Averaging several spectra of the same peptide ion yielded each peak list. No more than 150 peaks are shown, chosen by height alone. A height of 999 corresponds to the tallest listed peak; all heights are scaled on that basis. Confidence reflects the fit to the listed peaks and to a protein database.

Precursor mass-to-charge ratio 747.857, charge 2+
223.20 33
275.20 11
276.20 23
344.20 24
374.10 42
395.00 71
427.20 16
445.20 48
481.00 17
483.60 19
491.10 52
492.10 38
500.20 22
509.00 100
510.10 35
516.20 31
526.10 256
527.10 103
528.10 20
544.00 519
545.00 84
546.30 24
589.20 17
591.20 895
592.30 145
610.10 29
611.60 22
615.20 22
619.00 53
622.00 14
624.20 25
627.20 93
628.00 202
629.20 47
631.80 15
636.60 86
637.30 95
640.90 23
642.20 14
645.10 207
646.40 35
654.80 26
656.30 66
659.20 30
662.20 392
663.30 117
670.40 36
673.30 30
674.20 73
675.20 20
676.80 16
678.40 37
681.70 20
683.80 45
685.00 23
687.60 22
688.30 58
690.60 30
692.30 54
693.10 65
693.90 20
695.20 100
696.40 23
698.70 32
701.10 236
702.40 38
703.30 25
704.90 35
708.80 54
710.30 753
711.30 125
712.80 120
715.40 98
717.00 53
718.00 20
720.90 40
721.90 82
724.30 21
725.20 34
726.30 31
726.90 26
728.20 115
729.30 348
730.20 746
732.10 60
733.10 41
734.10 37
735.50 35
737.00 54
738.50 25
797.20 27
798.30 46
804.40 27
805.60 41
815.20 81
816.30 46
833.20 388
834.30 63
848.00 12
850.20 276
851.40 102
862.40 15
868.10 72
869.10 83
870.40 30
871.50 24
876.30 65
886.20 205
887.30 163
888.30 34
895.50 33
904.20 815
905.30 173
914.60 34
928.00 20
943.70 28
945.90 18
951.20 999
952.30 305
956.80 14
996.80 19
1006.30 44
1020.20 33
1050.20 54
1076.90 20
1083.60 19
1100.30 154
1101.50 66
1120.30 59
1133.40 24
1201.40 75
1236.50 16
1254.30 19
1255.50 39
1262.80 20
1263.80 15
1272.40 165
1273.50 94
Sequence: NNDTVTTSAPVTAFG (confidence 0.99)
Explained intensity: 52%
From protein: Flagellin (fliC, P04949)
Residues: 177-191
Organism: Escherichia coli
Peaks accounted for: y4 (395.00); y6 (591.20); y7 (662.20); y9 (850.20); y10 (951.20); b5 (544.00); b6 (645.10); b8 (833.20); b9 (904.20); b11 (1100.30); b12 (1201.40); b13 (1272.40); y12-H2O (1133.40); b5-H2O (526.10); b6-H2O (627.20); b6-NH3 (628.00); b7-H2O (728.20); b8-H2O (815.20); b9-H2O (886.20); b5 iso1 (545.00); y6 iso1 (592.30); y7 iso1 (663.30); b8-H2O iso1 (816.30); b8 iso1 (834.30); b9 iso1 (905.30); y10 iso1 (952.30); b11 iso1 (1101.50); b13 iso1 (1273.50)

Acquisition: The sample was sourced from Escherichia coli. Fragmentation was carried out by CID. Expect fragment mass errors of up to 0.5 m/z.